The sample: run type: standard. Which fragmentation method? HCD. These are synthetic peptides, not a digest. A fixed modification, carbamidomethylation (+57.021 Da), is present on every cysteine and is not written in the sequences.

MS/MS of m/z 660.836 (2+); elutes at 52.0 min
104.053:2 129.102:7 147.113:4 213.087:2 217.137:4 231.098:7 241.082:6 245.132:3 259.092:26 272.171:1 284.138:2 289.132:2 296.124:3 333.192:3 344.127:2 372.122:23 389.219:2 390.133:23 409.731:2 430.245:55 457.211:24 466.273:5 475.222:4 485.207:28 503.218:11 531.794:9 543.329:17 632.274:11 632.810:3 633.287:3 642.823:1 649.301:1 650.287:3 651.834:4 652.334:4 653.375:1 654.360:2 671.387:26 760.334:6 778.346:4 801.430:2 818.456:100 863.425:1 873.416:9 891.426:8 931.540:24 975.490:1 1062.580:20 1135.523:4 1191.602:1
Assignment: EEMIFQIPWK
Assignment confidence: 99%
Competing matches: none
Mods: none
Elemental formula: C63H93N13O16S
Theoretical neutral mass: 1319.6584 Da
Bonds covered: 8 of 9
Order not fixed by the main ion series: none
Peak annotations:
818.456  y_6
430.245  y_3
485.207  b_4-H2O
259.092  b_2
671.387  y_5
931.540  y_7
390.133  b_3
372.122  b_3-H2O
1062.580  y_8
543.329  y_4
632.274  b_5-H2O
503.218  b_4
531.794  y_8(2+)
873.416  b_7-H2O
891.426  b_7
129.102  y_1-H2O
231.098  a_2
241.082  b_2-H2O
760.334  b_6-H2O
466.273  y_7(2+)
217.137  int(MI-CO)
147.113  y_1
652.334  prec-H2O(2+)+i
475.222  a_4
778.346  b_6
651.834  prec-H2O(2+)
245.132  int(MI)
650.287  b_5
333.192  y_2
654.360  y_5-NH3
389.219  int(IFQ)
801.430  y_6-NH3
284.138  int(PW)
409.731  y_6(2+)
104.053  imm M